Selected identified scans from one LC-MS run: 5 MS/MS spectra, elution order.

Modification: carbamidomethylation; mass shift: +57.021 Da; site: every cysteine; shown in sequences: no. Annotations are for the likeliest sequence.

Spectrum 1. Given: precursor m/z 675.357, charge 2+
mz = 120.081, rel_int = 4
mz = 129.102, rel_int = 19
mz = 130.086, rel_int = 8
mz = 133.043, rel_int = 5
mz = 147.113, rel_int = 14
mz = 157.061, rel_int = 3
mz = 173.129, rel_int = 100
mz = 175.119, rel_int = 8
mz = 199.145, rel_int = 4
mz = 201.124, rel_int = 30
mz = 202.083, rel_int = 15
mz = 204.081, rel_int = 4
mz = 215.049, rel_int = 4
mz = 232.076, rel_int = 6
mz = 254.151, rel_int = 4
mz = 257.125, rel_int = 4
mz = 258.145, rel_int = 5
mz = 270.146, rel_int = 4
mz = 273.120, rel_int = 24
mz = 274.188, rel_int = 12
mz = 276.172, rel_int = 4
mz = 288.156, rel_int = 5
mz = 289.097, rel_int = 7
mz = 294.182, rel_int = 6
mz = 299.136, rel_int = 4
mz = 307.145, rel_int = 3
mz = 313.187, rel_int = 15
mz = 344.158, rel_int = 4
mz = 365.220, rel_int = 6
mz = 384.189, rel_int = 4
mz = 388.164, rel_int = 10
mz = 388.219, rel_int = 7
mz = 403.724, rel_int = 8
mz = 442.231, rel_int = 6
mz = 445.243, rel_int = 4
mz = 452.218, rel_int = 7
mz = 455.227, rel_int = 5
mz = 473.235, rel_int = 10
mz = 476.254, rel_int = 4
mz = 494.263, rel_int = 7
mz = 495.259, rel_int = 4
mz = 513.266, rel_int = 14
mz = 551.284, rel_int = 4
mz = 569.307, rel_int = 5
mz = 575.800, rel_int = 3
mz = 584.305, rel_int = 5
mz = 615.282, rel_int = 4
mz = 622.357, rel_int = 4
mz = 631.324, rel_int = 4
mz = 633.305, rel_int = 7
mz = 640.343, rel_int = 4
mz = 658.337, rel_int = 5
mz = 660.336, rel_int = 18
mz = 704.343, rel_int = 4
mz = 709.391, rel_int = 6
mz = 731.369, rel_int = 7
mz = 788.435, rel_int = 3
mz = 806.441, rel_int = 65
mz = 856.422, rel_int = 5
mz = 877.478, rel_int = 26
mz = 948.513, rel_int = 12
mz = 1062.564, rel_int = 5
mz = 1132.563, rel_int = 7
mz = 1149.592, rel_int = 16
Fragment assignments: 120.081 [Imm-F], 129.102 [y1-H2O], 130.086 [y1-NH3], 147.113 [y1], 173.129 [a2], 201.124 [b2], 202.083 [int(SN)], 257.125 [int(NAA)], 258.145 [int(KE)], 270.146 [b3-H2O], 273.120 [int(SNA)], 276.172 [y2-H2O], 288.156 [b3], 294.182 [y2], 313.187 [int(PSK)], 344.158 [int(SNAA)], 365.220 [y3], 384.189 [b4-H2O], 403.724 [y7++], 442.231 [int(PSKE)], 445.243 [a5], 455.227 [b5-H2O], 473.235 [b5], 476.254 [y4-H2O], 494.263 [y4], 513.266 [int(PSKEA)], 622.357 [y5], 660.336 [int(PSKEAF)], 709.391 [y6], 788.435 [y7-H2O], 806.441 [y7], 877.478 [y8], 948.513 [y9], 1062.564 [y10], 1132.563 [y11-NH3], 1149.592 [y11]
Sequence: SISNAAPSKEAFK (confidence 99%)
Measured neutral mass: 1348.699 Da

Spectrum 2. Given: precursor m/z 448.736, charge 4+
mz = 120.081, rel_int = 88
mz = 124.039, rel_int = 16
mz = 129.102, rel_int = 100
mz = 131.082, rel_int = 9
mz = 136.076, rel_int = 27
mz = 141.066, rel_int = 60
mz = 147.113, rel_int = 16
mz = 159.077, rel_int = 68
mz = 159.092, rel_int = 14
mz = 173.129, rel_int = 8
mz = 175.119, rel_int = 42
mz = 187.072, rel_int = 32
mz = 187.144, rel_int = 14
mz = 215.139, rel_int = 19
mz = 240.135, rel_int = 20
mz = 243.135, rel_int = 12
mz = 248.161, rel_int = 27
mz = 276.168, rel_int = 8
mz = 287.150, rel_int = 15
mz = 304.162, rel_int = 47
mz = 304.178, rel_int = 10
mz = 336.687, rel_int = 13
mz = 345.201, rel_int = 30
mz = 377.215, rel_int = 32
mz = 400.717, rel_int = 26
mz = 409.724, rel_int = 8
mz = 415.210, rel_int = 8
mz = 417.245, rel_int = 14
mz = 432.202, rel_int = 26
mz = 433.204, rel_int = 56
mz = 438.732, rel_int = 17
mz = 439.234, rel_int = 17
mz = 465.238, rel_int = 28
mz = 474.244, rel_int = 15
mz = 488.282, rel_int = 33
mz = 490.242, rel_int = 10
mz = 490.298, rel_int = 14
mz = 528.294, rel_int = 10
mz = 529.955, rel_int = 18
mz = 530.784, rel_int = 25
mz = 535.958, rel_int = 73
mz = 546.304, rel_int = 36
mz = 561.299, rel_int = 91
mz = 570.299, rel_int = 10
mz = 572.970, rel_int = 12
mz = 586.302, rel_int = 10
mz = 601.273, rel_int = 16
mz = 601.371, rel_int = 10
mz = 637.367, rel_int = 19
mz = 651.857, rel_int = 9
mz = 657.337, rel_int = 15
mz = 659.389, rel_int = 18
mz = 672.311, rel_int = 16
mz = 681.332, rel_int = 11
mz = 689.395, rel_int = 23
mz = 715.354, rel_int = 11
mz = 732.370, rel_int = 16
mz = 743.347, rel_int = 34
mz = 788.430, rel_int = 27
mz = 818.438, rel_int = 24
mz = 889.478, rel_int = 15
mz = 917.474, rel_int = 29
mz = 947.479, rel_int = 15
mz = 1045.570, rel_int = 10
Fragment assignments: 120.081 [Imm-F], 159.077 [a2], 175.119 [y1], 187.072 [b2], 215.139 [int(LE-CO)], 243.135 [int(LE)], 304.162 [y2], 304.178 [int(FR)], 336.687 [y5-NH3++], 345.201 [y5++], 400.717 [y6-H2O++], 409.724 [y6++], 433.204 [y3], 465.238 [y7-H2O++], 474.244 [y7++], 490.242 [b4], 530.784 [y8++], 535.958 [y12+++], 546.304 [int(EFRL)], 561.299 [y4], 586.302 [b5-NH3], 689.395 [y5], 732.370 [b6], 818.438 [y6], 947.479 [y7]
Sequence: GEFRLEIEEKKEER (confidence 99%)
Measured neutral mass: 1790.915 Da

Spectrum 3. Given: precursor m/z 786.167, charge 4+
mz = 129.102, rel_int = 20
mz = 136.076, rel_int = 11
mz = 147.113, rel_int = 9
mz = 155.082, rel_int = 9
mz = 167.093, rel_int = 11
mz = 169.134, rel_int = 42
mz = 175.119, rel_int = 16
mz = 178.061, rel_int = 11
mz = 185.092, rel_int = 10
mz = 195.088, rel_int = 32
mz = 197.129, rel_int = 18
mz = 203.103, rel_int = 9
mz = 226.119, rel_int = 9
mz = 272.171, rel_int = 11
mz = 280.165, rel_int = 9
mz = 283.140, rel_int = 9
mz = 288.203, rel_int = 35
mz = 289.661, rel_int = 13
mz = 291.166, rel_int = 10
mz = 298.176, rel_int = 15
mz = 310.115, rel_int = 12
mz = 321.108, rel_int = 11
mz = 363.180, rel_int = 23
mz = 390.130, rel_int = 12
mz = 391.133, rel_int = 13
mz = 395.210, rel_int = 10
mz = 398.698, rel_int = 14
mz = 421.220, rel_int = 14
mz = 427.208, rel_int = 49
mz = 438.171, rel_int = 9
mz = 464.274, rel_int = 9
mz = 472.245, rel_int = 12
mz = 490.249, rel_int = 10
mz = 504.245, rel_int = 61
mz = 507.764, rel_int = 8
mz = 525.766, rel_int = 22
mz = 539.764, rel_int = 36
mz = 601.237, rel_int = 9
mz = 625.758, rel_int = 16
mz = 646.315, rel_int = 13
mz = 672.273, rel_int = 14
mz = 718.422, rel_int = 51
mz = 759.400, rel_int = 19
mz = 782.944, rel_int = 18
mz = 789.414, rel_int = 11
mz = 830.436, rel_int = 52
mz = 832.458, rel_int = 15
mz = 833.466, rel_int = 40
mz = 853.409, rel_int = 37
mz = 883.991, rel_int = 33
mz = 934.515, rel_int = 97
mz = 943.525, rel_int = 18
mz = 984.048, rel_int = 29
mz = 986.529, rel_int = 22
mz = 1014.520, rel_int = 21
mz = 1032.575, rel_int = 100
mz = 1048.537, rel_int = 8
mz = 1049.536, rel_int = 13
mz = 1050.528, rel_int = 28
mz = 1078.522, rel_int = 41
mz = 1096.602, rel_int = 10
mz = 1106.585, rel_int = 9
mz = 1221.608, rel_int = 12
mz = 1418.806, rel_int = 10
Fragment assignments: 155.082 [int(GP)], 169.134 [int(PV-CO)], 175.119 [y1], 185.092 [int(TT-H2O)], 197.129 [int(PV)], 203.103 [int(TT)], 226.119 [int(AGP)], 272.171 [y2], 280.165 [int(PVT-H2O)], 283.140 [int(AGPG)], 289.661 [b5++], 298.176 [int(PVT)], 363.180 [b6++], 398.698 [b7++], 427.208 [b8++], 464.274 [b4], 504.245 [b10++], 539.764 [b11++], 718.422 [y12++], 782.944 [y13++], 789.414 [b8-CH4SO], 833.466 [y14++], 853.409 [b8], 883.991 [y15++], 934.515 [y16++], 984.048 [y17++], 1014.520 [b11-CH4SO], 1032.575 [y18++], 1050.528 [a11], 1078.522 [b11], 1096.602 [y20++], 1418.806 [y12-NH3]
Sequence: VRAHNM[Oxidation]AGPGAPVTTTEPVTVQEILQRPR (confidence 99%)
Measured neutral mass: 3140.639 Da

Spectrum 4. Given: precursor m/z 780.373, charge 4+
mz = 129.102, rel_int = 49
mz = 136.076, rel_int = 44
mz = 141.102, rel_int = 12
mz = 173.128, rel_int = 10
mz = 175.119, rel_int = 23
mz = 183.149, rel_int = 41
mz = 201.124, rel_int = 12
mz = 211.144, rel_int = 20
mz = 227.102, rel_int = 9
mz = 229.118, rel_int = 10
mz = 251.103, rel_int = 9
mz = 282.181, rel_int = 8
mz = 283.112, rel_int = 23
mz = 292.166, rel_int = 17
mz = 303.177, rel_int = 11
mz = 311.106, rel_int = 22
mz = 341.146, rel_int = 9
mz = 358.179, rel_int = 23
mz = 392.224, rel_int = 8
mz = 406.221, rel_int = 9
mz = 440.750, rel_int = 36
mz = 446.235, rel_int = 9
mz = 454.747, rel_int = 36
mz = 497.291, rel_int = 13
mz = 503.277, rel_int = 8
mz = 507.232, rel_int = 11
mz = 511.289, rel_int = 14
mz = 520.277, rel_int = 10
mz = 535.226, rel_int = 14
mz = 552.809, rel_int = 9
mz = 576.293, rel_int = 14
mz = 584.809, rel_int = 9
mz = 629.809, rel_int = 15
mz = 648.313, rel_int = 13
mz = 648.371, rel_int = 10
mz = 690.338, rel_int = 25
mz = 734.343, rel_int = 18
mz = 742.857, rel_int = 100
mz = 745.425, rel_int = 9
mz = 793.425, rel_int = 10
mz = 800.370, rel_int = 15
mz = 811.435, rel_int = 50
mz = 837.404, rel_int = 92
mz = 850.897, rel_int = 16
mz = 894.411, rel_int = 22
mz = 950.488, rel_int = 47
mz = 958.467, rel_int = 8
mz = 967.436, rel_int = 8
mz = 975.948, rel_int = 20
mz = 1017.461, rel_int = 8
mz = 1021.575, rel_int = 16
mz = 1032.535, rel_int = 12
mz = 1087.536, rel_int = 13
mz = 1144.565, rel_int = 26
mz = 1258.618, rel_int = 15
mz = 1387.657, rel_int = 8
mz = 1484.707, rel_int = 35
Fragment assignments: 136.076 [Imm-Y], 175.119 [y1], 183.149 [int(PI-CO)], 201.124 [int(VE-CO)], 211.144 [int(PI)], 227.102 [int(PE)], 229.118 [int(VE)], 251.103 [int(YS)], 283.112 [int(M[Oxidation]Y-CO)], 292.166 [b2], 303.177 [y2], 311.106 [int(M[Oxidation]Y)], 341.146 [int(PEN)], 358.179 [int(PIM[Oxidation])], 406.221 [b6++], 446.235 [b7-NH3++], 454.747 [b7++], 511.289 [b8++], 520.277 [int(YKVE)], 535.226 [int(PENGH)], 576.293 [y4], 584.809 [b9++], 629.809 [y10++], 648.313 [int(PENGHI)], 648.371 [b5], 690.338 [y5], 734.343 [y12-NH3++], 742.857 [y12++], 793.425 [b6-H2O], 800.370 [y13++], 811.435 [b6], 837.404 [y6], 850.897 [y14++], 894.411 [y15++], 950.488 [y7], 967.436 [y16-NH3++], 975.948 [y16++], 1021.575 [b8], 1144.565 [y9], 1258.618 [y10], 1387.657 [y11], 1484.707 [y12]
Sequence: KYKVEYPIM[Oxidation]YSTDPENGHIFNCIQR (confidence 99%)
Measured neutral mass: 3117.463 Da

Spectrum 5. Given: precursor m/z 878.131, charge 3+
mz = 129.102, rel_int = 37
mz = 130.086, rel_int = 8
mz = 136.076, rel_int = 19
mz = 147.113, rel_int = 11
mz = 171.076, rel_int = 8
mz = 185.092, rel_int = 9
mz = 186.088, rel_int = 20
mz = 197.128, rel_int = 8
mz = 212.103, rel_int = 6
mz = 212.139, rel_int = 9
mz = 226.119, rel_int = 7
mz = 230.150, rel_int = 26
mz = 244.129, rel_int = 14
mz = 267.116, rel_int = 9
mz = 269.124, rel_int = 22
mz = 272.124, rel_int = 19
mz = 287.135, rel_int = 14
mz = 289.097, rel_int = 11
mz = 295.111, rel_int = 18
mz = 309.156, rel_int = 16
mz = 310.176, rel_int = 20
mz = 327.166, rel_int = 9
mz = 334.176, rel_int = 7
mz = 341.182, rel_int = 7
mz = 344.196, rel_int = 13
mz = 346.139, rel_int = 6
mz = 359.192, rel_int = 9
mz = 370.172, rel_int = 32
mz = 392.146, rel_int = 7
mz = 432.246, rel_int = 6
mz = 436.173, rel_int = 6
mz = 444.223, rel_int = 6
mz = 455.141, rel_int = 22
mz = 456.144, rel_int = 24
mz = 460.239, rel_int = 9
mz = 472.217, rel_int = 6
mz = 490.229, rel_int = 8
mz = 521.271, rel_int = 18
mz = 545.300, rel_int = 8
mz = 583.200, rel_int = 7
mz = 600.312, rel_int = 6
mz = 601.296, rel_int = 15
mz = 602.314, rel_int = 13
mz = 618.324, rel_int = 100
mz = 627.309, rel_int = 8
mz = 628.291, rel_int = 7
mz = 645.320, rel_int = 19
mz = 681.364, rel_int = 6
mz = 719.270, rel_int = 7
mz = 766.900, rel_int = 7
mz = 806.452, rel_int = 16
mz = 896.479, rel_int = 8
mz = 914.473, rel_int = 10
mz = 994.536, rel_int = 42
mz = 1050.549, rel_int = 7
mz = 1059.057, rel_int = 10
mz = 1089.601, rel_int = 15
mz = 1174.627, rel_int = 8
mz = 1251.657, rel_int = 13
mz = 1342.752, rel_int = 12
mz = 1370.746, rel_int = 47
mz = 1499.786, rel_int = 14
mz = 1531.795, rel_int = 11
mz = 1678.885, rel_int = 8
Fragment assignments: 129.102 [y1-H2O], 130.086 [y1-NH3], 136.076 [Imm-Y], 147.113 [y1], 186.088 [b2], 197.128 [int(PV)], 212.103 [int(PN)], 212.139 [int(TK-H2O)], 230.150 [int(TK)], 269.124 [b3-H2O], 287.135 [b3], 309.156 [int(PPN)], 310.176 [y2], 341.182 [int(TKE-H2O)], 344.196 [int(PVF)], 359.192 [int(TKE)], 370.172 [b4-H2O], 460.239 [int(TTKE)], 472.217 [int(PPNY)], 521.271 [y4], 601.296 [y5-NH3], 618.324 [y5], 627.309 [b6-H2O], 628.291 [b6-NH3], 645.320 [b6], 896.479 [y15++], 994.536 [y17++], 1050.549 [y18-NH3++], 1059.057 [y18++], 1531.795 [y13]
Sequence: [Carbamyl]-AATTKEPVFIPRPGITYEPPNYK (confidence 90%)
Measured neutral mass: 2631.371 Da

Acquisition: Organism(s): Homo sapiens. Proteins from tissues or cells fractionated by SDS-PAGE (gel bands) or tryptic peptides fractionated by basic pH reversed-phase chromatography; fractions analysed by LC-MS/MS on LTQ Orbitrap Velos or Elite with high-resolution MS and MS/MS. The digest was prepared with trypsin. MS/MS fragmentation: HCD.